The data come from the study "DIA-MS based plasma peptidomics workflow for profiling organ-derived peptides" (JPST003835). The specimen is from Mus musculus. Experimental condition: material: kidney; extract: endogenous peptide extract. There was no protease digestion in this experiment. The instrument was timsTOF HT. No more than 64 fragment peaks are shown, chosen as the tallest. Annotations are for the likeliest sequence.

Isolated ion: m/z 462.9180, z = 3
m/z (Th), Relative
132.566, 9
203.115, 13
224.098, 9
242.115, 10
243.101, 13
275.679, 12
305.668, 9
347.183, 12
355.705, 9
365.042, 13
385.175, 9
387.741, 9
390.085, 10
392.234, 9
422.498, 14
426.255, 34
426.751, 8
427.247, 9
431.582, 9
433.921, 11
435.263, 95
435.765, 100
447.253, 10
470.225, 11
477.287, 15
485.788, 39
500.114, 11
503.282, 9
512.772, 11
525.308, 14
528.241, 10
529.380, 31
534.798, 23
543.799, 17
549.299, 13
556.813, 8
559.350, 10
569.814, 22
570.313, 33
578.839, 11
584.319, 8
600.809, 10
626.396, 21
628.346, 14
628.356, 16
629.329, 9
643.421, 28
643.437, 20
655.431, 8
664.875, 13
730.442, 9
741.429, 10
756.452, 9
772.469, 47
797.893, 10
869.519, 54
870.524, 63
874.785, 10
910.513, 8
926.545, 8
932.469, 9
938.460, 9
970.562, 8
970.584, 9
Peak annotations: y7-H2O++ at 426.26 | y7-NH3++ at 426.75 | y7++ at 435.26 | y7++ 13C at 435.77 | y8++ at 485.79 | y4 at 529.38 | y10-H2O++ at 569.81 | y10-NH3++ at 570.31 | y5-NH3 at 626.40 | y11++ at 628.36 | y5 at 643.42 | y6 at 772.47 | y7 at 869.52 | y8 at 970.56
Proposed sequence: MVADTPENLRLK 0.99
Mods: none
Mass error: -1.1 ppm
Intensity explained: 47%
Protein: LIM and SH3 domain protein 1 (Lasp1, Q61792)
Species: Mus musculus
Residues the ladder does not order: V2-D4, L9-K12